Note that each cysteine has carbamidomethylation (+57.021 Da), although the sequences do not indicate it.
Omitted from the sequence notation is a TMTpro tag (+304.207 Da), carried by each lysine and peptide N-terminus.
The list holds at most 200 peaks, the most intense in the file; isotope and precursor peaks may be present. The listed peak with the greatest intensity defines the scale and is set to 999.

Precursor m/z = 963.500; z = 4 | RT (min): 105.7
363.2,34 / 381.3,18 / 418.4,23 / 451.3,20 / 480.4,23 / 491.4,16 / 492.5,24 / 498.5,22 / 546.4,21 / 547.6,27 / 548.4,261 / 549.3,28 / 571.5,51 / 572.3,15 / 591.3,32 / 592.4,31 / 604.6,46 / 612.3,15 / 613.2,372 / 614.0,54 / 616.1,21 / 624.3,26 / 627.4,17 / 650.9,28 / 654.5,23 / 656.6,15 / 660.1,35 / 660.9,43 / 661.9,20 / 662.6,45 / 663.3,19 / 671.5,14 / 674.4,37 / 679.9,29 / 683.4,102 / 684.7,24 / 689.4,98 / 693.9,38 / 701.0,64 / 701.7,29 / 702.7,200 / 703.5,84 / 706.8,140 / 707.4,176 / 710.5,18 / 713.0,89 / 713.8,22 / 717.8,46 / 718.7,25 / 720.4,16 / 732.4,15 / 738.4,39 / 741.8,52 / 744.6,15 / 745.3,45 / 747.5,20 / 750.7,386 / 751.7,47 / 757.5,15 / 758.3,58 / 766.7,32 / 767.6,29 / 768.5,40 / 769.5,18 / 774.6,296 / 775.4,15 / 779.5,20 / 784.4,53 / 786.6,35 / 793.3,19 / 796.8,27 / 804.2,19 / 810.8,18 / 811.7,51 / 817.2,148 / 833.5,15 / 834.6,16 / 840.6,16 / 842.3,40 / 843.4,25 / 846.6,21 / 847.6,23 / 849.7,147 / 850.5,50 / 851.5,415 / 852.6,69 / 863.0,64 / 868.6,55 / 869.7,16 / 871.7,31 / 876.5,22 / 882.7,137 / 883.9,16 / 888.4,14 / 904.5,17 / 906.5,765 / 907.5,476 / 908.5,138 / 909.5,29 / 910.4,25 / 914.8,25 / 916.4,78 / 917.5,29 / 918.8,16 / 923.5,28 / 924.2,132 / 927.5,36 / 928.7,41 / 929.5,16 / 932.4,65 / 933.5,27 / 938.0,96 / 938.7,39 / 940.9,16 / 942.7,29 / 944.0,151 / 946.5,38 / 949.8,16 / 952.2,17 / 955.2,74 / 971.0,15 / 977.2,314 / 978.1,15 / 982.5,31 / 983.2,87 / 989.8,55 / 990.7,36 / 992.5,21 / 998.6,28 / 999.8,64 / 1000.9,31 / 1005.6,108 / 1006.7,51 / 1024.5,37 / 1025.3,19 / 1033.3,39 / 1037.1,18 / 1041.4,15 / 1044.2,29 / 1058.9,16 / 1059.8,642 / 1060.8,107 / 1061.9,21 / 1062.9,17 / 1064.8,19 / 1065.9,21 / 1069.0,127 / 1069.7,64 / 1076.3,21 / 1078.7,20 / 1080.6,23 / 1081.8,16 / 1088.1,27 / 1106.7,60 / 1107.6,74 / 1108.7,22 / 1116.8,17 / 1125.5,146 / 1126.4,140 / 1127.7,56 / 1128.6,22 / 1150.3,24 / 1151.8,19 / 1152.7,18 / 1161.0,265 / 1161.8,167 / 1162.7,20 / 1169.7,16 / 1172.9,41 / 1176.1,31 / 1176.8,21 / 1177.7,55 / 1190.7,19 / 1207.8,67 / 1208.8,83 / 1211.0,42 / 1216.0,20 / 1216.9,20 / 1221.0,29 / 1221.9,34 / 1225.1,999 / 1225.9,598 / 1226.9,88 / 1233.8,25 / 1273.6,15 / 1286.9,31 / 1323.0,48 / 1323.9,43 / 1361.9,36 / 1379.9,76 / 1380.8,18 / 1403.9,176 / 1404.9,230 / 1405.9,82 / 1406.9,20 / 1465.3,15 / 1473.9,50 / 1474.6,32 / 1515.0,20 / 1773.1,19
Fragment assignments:
ion	m/z
y5	591.3
y8 +PSM	906.5
y9 +V	1005.6
y13	1403.9
y13(2+)	702.7
y18(2+)	938.0
b1 +L	418.4
b2 +Q	546.4
b13(2+)	1069.0
b14(2+) +L	1125.5
b15(2+) +A	1161.0
b16(2+) +Q	1225.1
b5-H3PO4(2+)	613.2
y8 13C	907.5
y9 13C	1006.7
Best match: LQYKT(+79.97)PPPSYNSALAQPVTTVPSMGETER - tentative, 45%; LQYKTPPPS(+79.97)YNSALAQPVTTVPSMGETER - doubtful, 20%; LQYKTPPPSY(+79.97)NSALAQPVTTVPSMGETER - doubtful, 10%; LQYKTPPPSYNS(+79.97)ALAQPVTTVPSMGETER - doubtful, 10%
The fragments leave the site open.
Protein match: UV radiation resistance-associated gene protein (UVRAG, Q9P2Y5) | Residues: 514-542 | Organism: Homo sapiens | Measured neutral mass: 3849.971 Da

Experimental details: This one is from Homo sapiens. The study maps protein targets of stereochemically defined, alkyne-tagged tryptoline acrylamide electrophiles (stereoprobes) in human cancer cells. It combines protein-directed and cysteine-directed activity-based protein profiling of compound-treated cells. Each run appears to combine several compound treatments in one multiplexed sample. Sample conditions: strain: Ramos; material: cells. The enzyme used for digestion was trypsin. Tandem mass spectra were obtained by CID. The fragment scans are low resolution (about ±0.5 m/z).